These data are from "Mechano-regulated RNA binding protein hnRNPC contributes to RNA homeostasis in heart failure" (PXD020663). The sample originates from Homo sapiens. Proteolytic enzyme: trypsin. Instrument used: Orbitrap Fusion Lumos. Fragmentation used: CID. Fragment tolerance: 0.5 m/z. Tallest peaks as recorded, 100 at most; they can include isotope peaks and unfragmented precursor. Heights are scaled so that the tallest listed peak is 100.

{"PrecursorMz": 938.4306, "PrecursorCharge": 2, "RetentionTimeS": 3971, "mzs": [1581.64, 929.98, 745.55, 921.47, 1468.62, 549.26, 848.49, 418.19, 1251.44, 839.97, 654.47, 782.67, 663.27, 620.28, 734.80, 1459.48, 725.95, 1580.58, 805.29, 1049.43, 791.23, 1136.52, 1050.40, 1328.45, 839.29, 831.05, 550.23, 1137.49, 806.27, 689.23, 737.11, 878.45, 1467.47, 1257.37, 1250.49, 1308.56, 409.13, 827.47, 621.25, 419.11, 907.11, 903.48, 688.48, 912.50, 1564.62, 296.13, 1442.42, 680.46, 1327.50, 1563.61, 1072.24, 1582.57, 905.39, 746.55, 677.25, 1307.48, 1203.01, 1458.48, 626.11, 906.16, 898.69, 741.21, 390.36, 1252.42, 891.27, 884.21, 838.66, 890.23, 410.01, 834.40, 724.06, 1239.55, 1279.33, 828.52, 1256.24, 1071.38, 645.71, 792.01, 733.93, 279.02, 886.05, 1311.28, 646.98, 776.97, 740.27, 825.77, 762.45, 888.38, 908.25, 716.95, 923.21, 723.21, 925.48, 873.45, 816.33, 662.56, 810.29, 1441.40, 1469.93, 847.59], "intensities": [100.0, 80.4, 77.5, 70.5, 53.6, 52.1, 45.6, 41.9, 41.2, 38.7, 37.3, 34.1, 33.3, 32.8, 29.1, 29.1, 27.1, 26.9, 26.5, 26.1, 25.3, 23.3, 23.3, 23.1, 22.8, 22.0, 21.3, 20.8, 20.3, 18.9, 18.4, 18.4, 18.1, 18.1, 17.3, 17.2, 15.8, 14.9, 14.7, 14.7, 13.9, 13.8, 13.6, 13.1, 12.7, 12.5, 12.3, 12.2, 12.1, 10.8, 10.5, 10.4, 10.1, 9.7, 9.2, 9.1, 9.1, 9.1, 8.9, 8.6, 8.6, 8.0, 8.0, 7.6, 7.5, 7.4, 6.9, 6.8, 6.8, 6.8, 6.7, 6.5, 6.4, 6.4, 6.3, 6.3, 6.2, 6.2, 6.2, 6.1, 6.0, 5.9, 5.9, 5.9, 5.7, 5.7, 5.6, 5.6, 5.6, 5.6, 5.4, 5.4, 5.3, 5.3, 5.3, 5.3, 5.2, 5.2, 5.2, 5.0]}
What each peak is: b2 = 549.26, b1 = 418.19, b3 = 620.28, b12 = 1580.58, b5 = 805.29, b7 = 1049.43, b8 = 1136.52, b2 isotope = 550.23, b8 isotope = 1137.49, b11 = 1467.47, b9 = 1250.49, y3 = 409.13, b3 isotope = 621.25, b1 isotope = 419.11, b12-NH3 isotope = 1564.62, y2 = 296.13, y12 = 1327.50, b12-NH3 = 1563.61, b4 = 677.25, b10 = 1307.48, y13 = 1458.48, y5 = 626.11, a1 = 390.36, y9 = 1071.38, y2-NH3 = 279.02, y6 = 740.27, y6-NH3 = 723.21, y7-NH3 = 810.29, y13-NH3 = 1441.40
Peptide matches:
- (tmtpro)-LMAGQEDSNGC(cam)INY	99%
Modifications: a TMTpro tag on the N-terminus and carbamidomethylation on C11 | Calculated mass: 1874.8463 Da | Precursor error: +0.2 ppm | Explained intensity: 27% | Termini: one end was not made by the enzyme | Residues the ladder does not order: E6-D7, N13-Y14